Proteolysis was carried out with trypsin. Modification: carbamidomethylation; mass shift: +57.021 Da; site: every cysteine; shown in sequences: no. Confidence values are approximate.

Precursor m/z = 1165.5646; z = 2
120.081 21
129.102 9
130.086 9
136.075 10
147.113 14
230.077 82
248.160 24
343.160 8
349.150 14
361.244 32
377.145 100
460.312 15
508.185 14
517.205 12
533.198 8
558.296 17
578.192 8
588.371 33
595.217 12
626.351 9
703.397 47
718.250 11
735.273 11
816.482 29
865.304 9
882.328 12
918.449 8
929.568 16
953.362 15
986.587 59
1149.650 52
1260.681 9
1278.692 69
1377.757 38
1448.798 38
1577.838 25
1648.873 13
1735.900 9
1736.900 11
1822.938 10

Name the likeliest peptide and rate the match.
DNFMSSAEAVEYGLIDQVLTK (prob. 0.99)

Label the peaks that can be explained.
120.081 imm F
129.102 y(1)-H2O+
130.086 y(1)-NH3+
136.075 imm Y
147.113 y(1)+
230.077 b(2)+
248.160 y(2)+
343.160 internal-DQV
349.150 a(3)+
361.244 y(3)+
377.145 b(3)+
460.312 y(4)+
508.185 b(4)+
578.192 b(5)-NH3+
588.371 y(5)+
595.217 b(5)+
703.397 y(6)+
735.273 b(7)-H2O+
816.482 y(7)+
865.304 b(8)-NH3+
882.328 b(8)+
929.568 y(8)+
953.362 b(9)+
986.587 y(9)+
1149.650 y(10)+
1260.681 y(11)-H2O+
1278.692 y(11)+
1377.757 y(12)+
1448.798 y(13)+
1577.838 y(14)+
1648.873 y(15)+
1735.900 y(16)+
1736.900 y(16)+ M+1
1822.938 y(17)+